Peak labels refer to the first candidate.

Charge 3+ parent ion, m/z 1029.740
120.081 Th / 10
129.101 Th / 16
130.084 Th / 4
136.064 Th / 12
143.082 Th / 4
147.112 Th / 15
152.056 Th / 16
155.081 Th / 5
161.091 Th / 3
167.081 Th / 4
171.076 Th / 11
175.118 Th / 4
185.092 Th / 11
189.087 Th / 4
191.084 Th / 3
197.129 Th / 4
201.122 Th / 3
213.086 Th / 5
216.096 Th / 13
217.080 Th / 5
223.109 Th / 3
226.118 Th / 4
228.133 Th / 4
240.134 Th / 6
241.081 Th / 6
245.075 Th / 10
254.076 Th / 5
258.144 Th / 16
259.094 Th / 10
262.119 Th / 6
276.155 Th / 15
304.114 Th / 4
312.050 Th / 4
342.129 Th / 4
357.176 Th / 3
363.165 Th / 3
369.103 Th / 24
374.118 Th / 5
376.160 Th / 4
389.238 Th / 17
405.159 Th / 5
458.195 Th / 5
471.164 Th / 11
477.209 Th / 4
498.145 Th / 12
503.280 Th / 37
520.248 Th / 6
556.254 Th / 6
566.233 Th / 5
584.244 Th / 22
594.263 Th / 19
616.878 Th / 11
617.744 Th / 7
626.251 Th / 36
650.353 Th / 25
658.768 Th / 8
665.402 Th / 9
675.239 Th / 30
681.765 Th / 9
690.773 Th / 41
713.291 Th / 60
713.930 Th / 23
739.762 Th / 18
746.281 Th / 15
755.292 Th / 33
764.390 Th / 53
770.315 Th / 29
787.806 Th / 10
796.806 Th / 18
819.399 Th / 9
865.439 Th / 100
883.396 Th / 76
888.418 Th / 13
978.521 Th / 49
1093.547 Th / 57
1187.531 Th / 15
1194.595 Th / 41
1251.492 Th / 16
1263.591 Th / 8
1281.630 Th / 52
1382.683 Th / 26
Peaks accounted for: y7 at 865.439 | b8 at 883.396 | b6 at 713.291 | y9 at 1093.547 | y6 at 764.390 | y11 at 1281.630 | y8 at 978.521 | y10 at 1194.595 | y4 at 503.280 | b12-H3PO4++ at 675.239 | b7 at 770.315 | y12 at 1382.683 | y5 at 650.353 | b5 at 584.244 | b13-H3PO4++ at 739.762 | y3 at 389.238 | y1-H2O at 129.101 | y2-H2O at 258.144 | y2 at 276.155 | y1 at 147.112 | internal TN at 216.096 | b4 at 471.164 | internal TS-H2O at 171.076 | internal DE at 245.075 | internal EE at 259.094 | imm. F at 120.081 | b8-CH4SO at 819.399 | a5 at 556.254 | b5-CH4SO at 520.248 | internal EE-H2O at 241.081 | internal NF at 262.119 | internal TSTD at 405.159 | internal DEE at 374.118 | internal TD at 217.080 | b5-H2O at 566.233 | b2-CH4SO at 155.081 | internal TS at 189.087 | internal TNFN at 477.209 | internal NL at 228.133 | y1-NH3 at 130.084 | internal STD at 304.114 | internal NFN at 376.160 | a2 at 191.084 | internal TNF at 363.165 | internal TS-CO at 161.091 | internal NLE at 357.176
Proposed peptide: M(+15.99)ADHLEGLS(+79.97)S(+79.97)DDEETSTDITNFNLEK, 0.99
Formula: C120H189N31O58P2S; Monoisotopic mass: 3086.1989 Da; Explained intensity: 69%; Bond coverage: 17 of 25; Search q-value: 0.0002; Protein match: PAX3- and PAX7-binding protein 1 (PAXBP1, Q9Y5B6); Residues: 549-574

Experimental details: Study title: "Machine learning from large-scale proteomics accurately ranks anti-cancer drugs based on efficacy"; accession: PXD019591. Source species: Homo sapiens. Conditions of this sample: material: cancer cell line. Digestion of the proteins employed trypsin. The instrument was Q Exactive Plus.